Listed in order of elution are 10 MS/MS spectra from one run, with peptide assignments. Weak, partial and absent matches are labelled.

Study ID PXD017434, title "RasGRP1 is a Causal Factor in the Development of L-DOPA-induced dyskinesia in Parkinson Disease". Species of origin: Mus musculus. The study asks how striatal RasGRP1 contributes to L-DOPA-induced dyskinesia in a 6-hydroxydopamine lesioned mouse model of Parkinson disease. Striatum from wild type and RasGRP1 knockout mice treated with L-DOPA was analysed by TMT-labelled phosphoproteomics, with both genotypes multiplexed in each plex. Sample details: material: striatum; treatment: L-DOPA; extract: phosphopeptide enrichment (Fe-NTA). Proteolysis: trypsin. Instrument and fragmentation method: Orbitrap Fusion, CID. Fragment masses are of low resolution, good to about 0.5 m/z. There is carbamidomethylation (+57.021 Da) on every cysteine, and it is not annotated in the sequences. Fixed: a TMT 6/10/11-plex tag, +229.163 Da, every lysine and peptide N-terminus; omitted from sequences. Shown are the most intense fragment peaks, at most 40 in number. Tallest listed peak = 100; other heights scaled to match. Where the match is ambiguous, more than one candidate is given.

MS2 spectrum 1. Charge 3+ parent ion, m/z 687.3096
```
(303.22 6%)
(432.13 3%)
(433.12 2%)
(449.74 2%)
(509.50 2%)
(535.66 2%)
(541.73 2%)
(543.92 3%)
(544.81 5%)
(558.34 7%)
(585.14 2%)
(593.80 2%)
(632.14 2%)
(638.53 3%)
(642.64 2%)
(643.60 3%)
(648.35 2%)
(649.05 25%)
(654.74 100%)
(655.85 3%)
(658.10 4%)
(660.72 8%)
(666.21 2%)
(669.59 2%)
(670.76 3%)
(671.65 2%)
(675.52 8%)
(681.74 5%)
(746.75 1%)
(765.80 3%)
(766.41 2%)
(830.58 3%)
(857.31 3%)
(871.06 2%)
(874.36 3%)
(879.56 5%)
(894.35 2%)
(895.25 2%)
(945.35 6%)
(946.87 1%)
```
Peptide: SVS(ph)HGSNHAQNAEEQR 55%; S(ph)VSHGSNHAQNAEEQR 35%; SVSHGS(ph)NHAQNAEEQR 10%
The fragments leave the site open.
From protein: Protein PRRC2C (Prrc2c, Q3TLH4)
Precursor neutral mass: 2058.907 Da
Peak labels for the first candidate: {"303.22": "y_2", "432.13": "y_3", "632.14": "y_5", "874.36": "y_7", "945.35": "y_8", "670.76": "y_12++", "558.34": "b_8++", "593.80": "b_9++", "857.31": "y_7-NH3", "544.81": "b_9-H3PO4++", "765.80": "b_13-H3PO4++", "830.58": "b_14-H3PO4++", "649.05": "b_10-H2O++ or b_10-NH3++", "654.74": "precursor-H3PO4+++"}

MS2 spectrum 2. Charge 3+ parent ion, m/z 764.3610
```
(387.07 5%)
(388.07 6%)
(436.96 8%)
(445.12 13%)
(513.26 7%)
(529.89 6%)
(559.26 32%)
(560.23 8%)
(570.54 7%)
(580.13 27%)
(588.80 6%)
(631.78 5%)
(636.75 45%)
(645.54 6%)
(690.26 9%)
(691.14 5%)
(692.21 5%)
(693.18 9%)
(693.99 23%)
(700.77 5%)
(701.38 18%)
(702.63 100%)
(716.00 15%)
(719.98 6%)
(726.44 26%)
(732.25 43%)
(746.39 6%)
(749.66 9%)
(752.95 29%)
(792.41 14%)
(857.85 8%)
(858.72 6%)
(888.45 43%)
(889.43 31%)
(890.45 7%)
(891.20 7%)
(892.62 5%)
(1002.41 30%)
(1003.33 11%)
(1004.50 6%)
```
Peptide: QHSQT(ph)PSTLNPTMPASER 65%; QHS(ph)QTPSTLNPTMPASER 15%
The fragments leave the site open.
Precursor neutral mass: 2290.061 Da
Peak labels for the first candidate: {"559.26": "y_5", "690.26": "y_6", "888.45": "y_8", "1002.41": "y_9", "700.77": "y_13++", "588.80": "b_8++", "702.63": "b_10++", "792.41": "b_12-H2O++", "857.85": "b_13-H2O++", "445.12": "y_4-NH3 or y_8++", "636.75": "b_9-H2O++ or b_9-NH3++", "693.18": "b_10-H2O++ or b_4-NH3", "560.23": "y_5 13C", "889.43": "y_8 13C", "1003.33": "y_9 13C"}

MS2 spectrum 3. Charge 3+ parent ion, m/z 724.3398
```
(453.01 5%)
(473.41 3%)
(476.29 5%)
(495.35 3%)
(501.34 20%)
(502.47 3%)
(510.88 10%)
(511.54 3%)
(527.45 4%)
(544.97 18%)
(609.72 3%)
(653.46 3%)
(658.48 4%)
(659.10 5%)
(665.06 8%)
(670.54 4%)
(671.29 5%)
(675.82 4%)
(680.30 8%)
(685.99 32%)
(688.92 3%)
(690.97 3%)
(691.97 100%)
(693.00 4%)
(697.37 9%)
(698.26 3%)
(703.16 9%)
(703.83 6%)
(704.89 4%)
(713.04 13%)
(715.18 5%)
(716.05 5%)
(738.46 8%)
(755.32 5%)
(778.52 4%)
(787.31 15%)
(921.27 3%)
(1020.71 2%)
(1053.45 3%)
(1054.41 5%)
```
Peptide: TST(ph)PVRS(ph)PGGSTM(ox)MK 50%; TS(ph)TPVRS(ph)PGGSTMM(ox)K 20%; TS(ph)TPVRS(ph)PGGSTM(ox)MK 20%; T(ph)STPVRS(ph)PGGSTM(ox)MK 10%
The fragments leave the site open.
From protein: Paralemmin-1 (Palm, Q9Z0P4)
Precursor neutral mass: 2169.998 Da
Peak labels for the first candidate: {"755.32": "y_4", "1053.45": "y_8", "527.45": "y_8++", "688.92": "y_10++", "787.31": "y_12++", "665.06": "b_10++", "501.34": "b_3-H3PO4", "697.37": "b_5-H3PO4", "510.88": "b_7-H3PO4++", "680.30": "y_10-NH3++ or y_10-H2O++", "738.46": "y_11++ or y_4-NH3", "691.97": "precursor-H3PO4+++", "502.47": "b_3-H3PO4 13C", "698.26": "b_5-H3PO4 13C"}

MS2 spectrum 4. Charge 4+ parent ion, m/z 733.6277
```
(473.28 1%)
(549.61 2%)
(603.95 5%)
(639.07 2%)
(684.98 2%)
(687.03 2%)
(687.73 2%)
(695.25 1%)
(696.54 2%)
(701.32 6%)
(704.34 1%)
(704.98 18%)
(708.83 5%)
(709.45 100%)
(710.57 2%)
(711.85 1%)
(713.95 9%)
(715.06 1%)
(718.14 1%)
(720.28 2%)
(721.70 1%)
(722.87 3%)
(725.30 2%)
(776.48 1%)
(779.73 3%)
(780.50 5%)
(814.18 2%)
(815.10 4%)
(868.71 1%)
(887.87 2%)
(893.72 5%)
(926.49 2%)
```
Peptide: IETQTQEEVRDS(ph)KENTEK 75%; IETQT(ph)QEEVRDSKENTEK 10%; IETQTQEEVRDSKENT(ph)EK 5%
The fragments leave the site open.
From protein: Secretogranin-2 (Scg2, Q03517)
Precursor neutral mass: 2930.482 Da
Peak labels for the first candidate: {"720.28": "y_4", "603.95": "y_6++", "701.32": "b_4", "709.45": "precursor-H3PO4++++"}

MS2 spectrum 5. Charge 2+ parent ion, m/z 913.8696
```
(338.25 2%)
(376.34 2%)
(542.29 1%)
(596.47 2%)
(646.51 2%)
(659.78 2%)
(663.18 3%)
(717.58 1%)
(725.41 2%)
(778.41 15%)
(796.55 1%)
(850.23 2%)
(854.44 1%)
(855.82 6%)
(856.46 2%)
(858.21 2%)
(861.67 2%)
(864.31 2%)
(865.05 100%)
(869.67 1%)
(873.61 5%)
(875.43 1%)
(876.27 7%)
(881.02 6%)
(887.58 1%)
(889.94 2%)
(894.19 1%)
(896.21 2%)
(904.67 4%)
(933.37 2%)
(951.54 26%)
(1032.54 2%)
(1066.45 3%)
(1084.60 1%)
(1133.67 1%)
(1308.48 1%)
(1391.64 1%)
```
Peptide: GSYGS(ph)DPEEEEYR 55%; GS(ph)YGSDPEEEEYR 40%
The fragments leave the site open.
From protein: Tight junction protein 2 (Tjp2, Q9Z0U1)
Precursor neutral mass: 1825.725 Da
Peak labels for the first candidate: {"338.25": "y_2", "596.47": "y_4", "725.41": "y_5", "951.54": "y_7", "1066.45": "y_8", "876.27": "b_6", "933.37": "y_7-H2O", "663.18": "b_5-H3PO4", "778.41": "b_6-H3PO4", "875.43": "b_7-H3PO4", "1133.67": "b_9-H3PO4", "1391.64": "b_11-H3PO4", "865.05": "precursor-H3PO4++"}

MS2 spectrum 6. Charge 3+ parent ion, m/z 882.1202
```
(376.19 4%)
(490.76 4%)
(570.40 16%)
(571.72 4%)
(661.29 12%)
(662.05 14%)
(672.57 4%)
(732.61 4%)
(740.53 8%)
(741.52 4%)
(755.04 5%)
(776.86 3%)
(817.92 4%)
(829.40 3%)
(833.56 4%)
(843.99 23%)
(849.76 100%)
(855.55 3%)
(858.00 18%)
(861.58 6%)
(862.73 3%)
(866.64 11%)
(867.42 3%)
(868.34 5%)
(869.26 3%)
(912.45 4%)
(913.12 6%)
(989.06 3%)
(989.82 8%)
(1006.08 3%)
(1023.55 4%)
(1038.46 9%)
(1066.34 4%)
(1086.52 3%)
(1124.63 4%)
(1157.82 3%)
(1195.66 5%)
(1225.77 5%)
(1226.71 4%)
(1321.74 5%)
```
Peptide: IMAPPERDLS(ph)PSEGDVAPPK 90%
Chemical formula: C107[13C]8H189N26[15N]2O38PS
From protein: Capping protein inhibiting regulator of actin like (Cracdl, E9Q3M9)
Precursor neutral mass: 2643.339 Da
Residues whose order the peaks leave open: I1-E6, R7-S10, P11-E13, V16-A17
Peak labels: {"376.19": "y_1", "570.40": "y_3", "740.53": "y_5", "855.55": "y_6", "912.45": "y_7", "1225.77": "y_10", "868.34": "b_6", "866.64": "b_13++", "1038.46": "b_17++", "1023.55": "y_8-H2O", "1321.74": "b_10-H3PO4", "661.29": "b_10-H3PO4++", "817.92": "b_13-H3PO4++", "858.00": "b_13-H2O++", "989.06": "b_17-H3PO4++", "849.76": "precursor-H3PO4+++", "741.52": "y_5 13C", "869.26": "b_6 13C", "1226.71": "y_10 13C"}

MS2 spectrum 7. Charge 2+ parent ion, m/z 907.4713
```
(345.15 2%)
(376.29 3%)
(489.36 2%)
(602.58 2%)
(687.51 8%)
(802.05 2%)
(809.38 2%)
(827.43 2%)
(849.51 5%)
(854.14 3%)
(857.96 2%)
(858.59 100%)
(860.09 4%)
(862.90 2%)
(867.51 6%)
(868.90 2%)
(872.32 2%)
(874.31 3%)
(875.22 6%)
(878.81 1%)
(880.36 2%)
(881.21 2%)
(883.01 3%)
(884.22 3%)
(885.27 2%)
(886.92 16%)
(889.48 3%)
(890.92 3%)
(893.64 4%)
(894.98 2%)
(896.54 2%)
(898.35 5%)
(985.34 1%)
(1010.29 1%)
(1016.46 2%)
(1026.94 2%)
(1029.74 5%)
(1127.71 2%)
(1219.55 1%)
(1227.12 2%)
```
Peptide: DVAGDAS(ph)ESALLK 95%; DVAGDASES(ph)ALLK 5%
The fragments leave the site open.
Chemical formula: C69[13C]8H131N16[15N]2O29P
From protein: Sodium/potassium-transporting ATPase subunit alpha-3 (Atp1a3, Q6PIC6)
Precursor neutral mass: 1812.928 Da
Residues whose order the peaks leave open: D1-D5, A6-S7, E8-A10
Peak labels for the first candidate: {"376.29": "y_1", "602.58": "y_3", "889.48": "y_6", "687.51": "b_5", "1029.74": "y_8-H3PO4", "827.43": "b_7-H3PO4", "858.59": "precursor-H3PO4++"}

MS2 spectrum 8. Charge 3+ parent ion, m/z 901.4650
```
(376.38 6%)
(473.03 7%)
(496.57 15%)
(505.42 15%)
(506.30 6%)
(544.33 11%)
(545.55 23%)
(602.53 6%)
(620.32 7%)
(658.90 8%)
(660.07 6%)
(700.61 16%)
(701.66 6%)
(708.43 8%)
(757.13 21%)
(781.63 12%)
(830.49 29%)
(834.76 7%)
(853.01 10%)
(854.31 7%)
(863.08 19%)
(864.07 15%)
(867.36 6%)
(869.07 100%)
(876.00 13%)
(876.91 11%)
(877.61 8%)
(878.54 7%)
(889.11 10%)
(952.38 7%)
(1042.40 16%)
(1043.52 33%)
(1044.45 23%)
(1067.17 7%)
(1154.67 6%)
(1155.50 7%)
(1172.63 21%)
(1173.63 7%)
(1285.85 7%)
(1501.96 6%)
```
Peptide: SSS(ph)APNVHINTIEPVNIDEK 40%; SS(ph)SAPNVHINTIEPVNIDEK 30%; S(ph)SSAPNVHINTIEPVNIDEK 25%
The fragments leave the site open.
From protein: Isoform 1 of Serine/threonine-protein kinase B-raf (Braf, P28028-1)
Precursor neutral mass: 2701.373 Da
Peak labels for the first candidate: {"505.42": "y_2", "620.32": "y_3", "1043.52": "y_7", "1172.63": "y_8", "1285.85": "y_9", "876.00": "y_13++", "952.38": "b_7", "545.55": "b_8++", "658.90": "b_10++", "1042.40": "b_17++", "1154.67": "y_8-H2O", "544.33": "b_4-H3PO4", "854.31": "b_7-H3PO4", "496.57": "b_8-H3PO4++", "700.61": "b_11-H2O++", "757.13": "b_12-H2O++", "781.63": "b_13-H3PO4++", "830.49": "b_13++ or y_5-NH3", "869.07": "precursor-H3PO4+++", "506.30": "y_2 13C", "1044.45": "y_7 13C", "1173.63": "y_8 13C"}

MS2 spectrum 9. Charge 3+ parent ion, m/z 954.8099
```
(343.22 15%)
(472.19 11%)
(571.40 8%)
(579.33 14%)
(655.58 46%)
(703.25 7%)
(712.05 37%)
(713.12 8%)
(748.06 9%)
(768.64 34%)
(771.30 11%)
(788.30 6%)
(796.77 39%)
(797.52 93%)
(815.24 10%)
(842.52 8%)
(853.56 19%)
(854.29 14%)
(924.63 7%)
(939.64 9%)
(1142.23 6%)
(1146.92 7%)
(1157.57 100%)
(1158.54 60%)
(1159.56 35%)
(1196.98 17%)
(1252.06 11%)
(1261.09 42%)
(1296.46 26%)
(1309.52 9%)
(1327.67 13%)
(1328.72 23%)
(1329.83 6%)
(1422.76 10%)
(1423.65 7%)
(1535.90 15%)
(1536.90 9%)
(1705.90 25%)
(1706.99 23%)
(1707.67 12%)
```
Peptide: TLS(ph)PSEEAQGLLGLPSMAAEVEAPR 65%; TLSPS(ph)EEAQGLLGLPSMAAEVEAPR 15%; T(ph)LSPSEEAQGLLGLPSMAAEVEAPR 5%
The fragments leave the site open.
From protein: 3',5'-cyclic-AMP phosphodiesterase 4A (Pde4a, O89084)
Precursor neutral mass: 2861.408 Da
Peak labels for the first candidate: {"343.22": "y_3", "472.19": "y_4", "571.40": "y_5", "771.30": "y_7", "842.52": "y_8", "1157.57": "y_11", "579.33": "y_11++", "1327.67": "y_13", "924.63": "b_6", "1309.52": "b_10", "768.64": "b_12++", "796.77": "b_13++", "1705.90": "b_14", "853.56": "b_14++", "1261.09": "b_22++", "1296.46": "b_23++", "748.06": "b_13-H3PO4++", "655.58": "y_13-H2O++ or b_10++", "712.05": "y_14-H2O++ or b_11++", "1252.06": "b_22-H2O++ or b_22-NH3++", "1422.76": "b_11 or y_14-H2O", "1535.90": "b_12 or y_15-H2O", "1158.54": "y_11 13C", "1706.99": "b_14 13C"}

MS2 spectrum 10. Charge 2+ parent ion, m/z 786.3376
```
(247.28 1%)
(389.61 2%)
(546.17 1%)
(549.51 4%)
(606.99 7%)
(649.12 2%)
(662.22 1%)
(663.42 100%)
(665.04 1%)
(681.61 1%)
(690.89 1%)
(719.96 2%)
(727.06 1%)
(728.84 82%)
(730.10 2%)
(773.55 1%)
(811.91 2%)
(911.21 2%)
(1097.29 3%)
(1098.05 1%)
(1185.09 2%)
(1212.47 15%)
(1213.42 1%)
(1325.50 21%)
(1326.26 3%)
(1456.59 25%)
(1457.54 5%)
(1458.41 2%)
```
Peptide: GFSY(ph)FGEDLMP 90%; GFS(ph)YFGEDLMP 5%
The fragments leave the site open.
Chemical formula: C67[13C]4H100N12[15N]O23PS
From protein: Protein kinase C epsilon type (Prkce, P16054)
Precursor neutral mass: 1570.661 Da
Residues whose order the peaks leave open: G1-F5, G6-E7
Peak labels for the first candidate: {"911.21": "b_5", "1097.29": "b_7", "1212.47": "b_8", "1325.50": "b_9", "1456.59": "b_10", "1213.42": "b_8 13C", "1457.54": "b_10 13C"}